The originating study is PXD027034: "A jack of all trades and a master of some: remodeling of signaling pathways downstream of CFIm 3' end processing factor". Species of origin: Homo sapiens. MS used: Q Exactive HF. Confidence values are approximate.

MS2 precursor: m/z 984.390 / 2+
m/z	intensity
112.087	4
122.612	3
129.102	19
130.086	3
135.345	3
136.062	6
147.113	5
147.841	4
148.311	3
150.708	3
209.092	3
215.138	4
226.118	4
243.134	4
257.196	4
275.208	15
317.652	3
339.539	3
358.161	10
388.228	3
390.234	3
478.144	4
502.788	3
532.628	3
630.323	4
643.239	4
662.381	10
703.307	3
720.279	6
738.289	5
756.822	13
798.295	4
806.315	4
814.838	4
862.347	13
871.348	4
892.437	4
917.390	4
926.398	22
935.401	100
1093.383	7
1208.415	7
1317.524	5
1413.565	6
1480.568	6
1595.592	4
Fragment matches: nothing assigned
Peptide call: no confident match